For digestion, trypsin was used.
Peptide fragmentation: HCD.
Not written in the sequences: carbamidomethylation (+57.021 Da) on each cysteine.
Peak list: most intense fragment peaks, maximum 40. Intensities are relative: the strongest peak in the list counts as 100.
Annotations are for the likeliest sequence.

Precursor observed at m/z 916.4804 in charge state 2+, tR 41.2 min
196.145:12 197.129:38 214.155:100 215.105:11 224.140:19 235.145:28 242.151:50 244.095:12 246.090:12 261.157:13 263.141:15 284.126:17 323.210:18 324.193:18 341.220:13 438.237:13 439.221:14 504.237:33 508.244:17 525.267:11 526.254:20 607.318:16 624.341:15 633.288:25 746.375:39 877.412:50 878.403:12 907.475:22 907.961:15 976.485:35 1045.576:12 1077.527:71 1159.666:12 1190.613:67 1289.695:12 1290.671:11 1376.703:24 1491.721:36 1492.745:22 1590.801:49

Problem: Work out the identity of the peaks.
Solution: 261.157 y2, 504.237 y4, 633.288 y5, 746.375 y6, 877.412 y7, 976.485 y8, 1077.527 y9, 1190.613 y10, 1289.695 y11, 1376.703 y12, 1491.721 y13, 1590.801 y14, 242.151 b2, 341.220 b3, 224.140 b2-18, 323.210 b3-18, 324.193 b3-17, 438.237 b4-18, 439.221 b4-17, 525.267 b5-18, 526.254 b5-17, 624.341 b6-18, 214.155 a2, 907.475 prec-18(2+), 907.961 prec-17(2+), 215.105 int(VD), 244.095 int(EN)

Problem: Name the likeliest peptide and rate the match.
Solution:
1. QIVDSVLTVMLENENK: 99%

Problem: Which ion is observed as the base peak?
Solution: m/z: 214.155 | Ion: a2 | Description: the first 2 residues (QI), charge 1+, minus CO

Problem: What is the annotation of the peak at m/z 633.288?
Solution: Ion: y5. m/z: 633.288. Corresponds to the last 5 residues (ENENK), charge 1+.

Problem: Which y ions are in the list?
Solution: y2, y4, y5, y6, y7, y8, y9, y10, y11, y12, y13 and y14.